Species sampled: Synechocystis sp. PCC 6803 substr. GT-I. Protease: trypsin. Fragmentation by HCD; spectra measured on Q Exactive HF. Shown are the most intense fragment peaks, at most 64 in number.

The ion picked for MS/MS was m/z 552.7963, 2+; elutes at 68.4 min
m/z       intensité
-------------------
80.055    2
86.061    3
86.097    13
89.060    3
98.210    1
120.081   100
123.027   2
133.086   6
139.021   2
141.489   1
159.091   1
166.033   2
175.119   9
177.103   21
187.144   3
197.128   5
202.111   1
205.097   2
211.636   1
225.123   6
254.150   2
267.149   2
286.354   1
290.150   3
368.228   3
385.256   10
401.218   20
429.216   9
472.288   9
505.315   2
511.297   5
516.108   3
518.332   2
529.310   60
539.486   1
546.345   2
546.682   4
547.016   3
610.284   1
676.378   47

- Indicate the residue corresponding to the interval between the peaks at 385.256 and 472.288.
  gap=87.032; residue=serine (S); residue mass=87.032

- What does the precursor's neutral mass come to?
  M = (m/z − 1.00728) × 2 = 1103.578 Da.

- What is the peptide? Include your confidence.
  {"(pyro)-QLGFFGSPIR": "99%"}

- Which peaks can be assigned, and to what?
  m/z 175.119: y_1
m/z 385.256: y_3
m/z 472.288: y_4
m/z 529.310: y_5
m/z 676.378: y_6
m/z 225.123: b_2
m/z 429.216: b_4
m/z 368.228: y_3-NH3
m/z 511.297: y_5-H2O
m/z 197.128: a_2
m/z 254.150: a_3
m/z 401.218: a_4
m/z 177.103: internal GF-CO
m/z 205.097: internal GF
m/z 86.097: Imm-L/I
m/z 120.081: Imm-F

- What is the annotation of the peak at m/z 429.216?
  The peak at m/z 429.216 belongs to b_4, i.e. the first 4 residues (QLGF), charge 1+.

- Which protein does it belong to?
  GTPase Der (der, P74120), residues 422 to 431.

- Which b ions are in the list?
  b2 and b4.

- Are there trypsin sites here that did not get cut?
  Zero missed sites.